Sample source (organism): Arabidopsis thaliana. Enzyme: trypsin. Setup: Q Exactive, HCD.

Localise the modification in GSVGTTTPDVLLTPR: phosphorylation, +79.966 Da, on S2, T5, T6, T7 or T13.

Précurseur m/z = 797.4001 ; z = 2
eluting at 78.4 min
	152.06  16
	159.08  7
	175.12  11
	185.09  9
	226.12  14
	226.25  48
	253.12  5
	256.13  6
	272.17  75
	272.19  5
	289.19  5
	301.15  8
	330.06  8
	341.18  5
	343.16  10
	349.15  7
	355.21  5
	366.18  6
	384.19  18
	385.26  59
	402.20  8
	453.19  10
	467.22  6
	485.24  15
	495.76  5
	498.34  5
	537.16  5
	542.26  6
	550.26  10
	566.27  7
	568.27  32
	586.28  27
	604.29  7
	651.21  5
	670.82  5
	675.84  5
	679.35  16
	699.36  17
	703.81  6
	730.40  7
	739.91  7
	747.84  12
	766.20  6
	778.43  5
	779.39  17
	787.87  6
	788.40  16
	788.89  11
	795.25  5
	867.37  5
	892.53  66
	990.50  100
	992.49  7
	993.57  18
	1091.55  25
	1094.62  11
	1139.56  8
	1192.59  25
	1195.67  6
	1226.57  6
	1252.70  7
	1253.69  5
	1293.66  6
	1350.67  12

Answer: T13 (GSVGTTTPDVLLT[Phospho]PR). When tested against y3 at 453.19, y5 at 679.35 and y8 at 990.50, the placement at T13 holds and the placement at T7 does not. The evidence from y5 at 679.35, y8 at 990.50 and y9 at 1091.55 fits T13 and not T6. What is seen for y8 at 990.50, y9 at 1091.55 and y10 at 1192.59 fits T13 and does not fit T5.

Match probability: 0.99
Explained peaks: y8 (990.50), y2 (272.17), y8-98 (892.53), b7-18 (586.28), y10 (1192.59), y9 (1091.55), b5-18 (384.19), y9-98 (993.57), precursor-18^2+ (788.40), y5 (679.35), b6-18 (485.24), b3-18 (226.12), y12 (1350.67), precursor-17^2+ (788.89), y10-98 (1094.62), y1 (175.12), y3 (453.19), b4 (301.15), b5 (402.20), y4 (566.27), internal GT (159.08), b7 (604.29), y12-98 (1252.70), y11 (1293.66), y11-98 (1195.67), y3-98 (355.21), y6 (778.43), y8^2+ (495.76), y12^2+ (675.84)